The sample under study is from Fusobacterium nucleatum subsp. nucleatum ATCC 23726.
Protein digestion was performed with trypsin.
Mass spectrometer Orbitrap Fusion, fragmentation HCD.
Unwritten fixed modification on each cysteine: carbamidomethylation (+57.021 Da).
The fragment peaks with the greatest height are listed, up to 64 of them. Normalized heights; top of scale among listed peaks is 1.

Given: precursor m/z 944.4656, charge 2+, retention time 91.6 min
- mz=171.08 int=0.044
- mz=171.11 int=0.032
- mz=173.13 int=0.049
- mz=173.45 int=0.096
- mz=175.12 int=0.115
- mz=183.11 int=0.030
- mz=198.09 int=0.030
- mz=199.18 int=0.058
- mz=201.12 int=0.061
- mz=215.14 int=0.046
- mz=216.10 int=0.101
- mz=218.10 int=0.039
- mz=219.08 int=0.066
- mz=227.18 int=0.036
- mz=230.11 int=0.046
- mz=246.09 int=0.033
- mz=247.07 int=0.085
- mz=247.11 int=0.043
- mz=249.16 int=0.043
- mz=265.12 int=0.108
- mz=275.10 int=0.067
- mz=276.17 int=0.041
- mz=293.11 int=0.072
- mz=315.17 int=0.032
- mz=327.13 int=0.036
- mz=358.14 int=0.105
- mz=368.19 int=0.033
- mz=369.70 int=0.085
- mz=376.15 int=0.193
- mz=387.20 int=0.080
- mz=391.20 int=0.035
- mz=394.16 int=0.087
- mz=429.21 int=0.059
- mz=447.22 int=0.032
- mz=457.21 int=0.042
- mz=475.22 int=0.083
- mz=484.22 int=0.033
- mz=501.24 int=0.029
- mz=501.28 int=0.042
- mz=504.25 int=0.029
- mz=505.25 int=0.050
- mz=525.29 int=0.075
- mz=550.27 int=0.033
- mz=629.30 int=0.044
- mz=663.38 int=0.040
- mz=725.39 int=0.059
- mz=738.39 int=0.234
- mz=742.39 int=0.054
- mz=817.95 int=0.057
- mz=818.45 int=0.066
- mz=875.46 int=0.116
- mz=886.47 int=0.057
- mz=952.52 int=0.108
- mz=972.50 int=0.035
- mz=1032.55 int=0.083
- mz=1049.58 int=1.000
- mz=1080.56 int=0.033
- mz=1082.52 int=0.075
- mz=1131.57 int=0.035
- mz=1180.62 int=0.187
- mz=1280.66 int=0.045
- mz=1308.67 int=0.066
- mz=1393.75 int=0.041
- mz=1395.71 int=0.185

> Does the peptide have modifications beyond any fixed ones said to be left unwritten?
None.

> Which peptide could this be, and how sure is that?
1. EYTVSQMPPLLQNPDR	99%

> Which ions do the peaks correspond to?
mz,ion
1049.58,y9
376.15,b3-H2O
1180.62,y10
1395.71,y12
175.12,y1
952.52,y8
265.12,a2
216.10,internal SQ
394.16,b3
475.22,b4-H2O
1032.55,y9-NH3
387.20,y3
525.29,y9 2+
293.11,b2
275.10,b2-H2O
1308.67,y11
201.12,internal TV
199.18,internal LL-CO
742.39,y6
173.13,internal TV-CO
629.30,y5
663.38,internal PPLLQN
327.13,internal NPD
227.18,internal LL
484.22,y4-NH3
315.17,internal VSQ
198.09,internal SQ-H2O
183.11,internal TV-H2O
501.24,y4

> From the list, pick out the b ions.
b2 and b3.

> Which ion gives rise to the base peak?
m/z 1049.58 corresponds to y9, i.e. the last 9 residues (PPLLQNPDR), charge 1+.

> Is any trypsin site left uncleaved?
No site was missed.

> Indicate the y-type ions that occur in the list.
y1, y3, y4, y5, y6, y8, y9, y10, y11 and y12.